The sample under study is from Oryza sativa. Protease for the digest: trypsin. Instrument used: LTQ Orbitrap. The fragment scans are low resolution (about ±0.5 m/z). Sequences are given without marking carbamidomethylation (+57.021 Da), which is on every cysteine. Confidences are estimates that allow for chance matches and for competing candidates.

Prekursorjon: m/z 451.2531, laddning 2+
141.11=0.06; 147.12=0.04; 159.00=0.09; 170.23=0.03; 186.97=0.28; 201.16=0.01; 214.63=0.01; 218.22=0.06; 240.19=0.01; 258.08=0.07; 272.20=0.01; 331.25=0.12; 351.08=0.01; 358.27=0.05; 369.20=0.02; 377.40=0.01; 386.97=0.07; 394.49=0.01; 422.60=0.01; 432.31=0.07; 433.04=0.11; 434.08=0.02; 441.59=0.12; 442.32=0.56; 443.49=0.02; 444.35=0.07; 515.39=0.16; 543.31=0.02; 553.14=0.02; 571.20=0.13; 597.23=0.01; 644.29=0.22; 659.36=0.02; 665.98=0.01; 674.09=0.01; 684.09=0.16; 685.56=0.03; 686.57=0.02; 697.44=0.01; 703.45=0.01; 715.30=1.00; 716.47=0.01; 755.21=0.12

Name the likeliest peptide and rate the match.
GEAEAILAK
Confidence: high, 99%
Other candidates: none

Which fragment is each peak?
147.12 y1
218.22 y2
331.25 y3
444.35 y4
515.39 y5
644.29 y6
715.30 y7
358.27 y7²⁺
186.97 b2
258.08 b3
386.97 b4
571.20 b6
684.09 b7
755.21 b8
369.20 b4-H2O
553.14 b6-H2O
159.00 a2
442.32 precursor-H2O²⁺
716.47 y7 13C

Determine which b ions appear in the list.
b2, b3, b4, b6, b7 and b8.

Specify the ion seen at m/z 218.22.
m/z 218.22: y2, the last 2 residues (AK), charge 1+.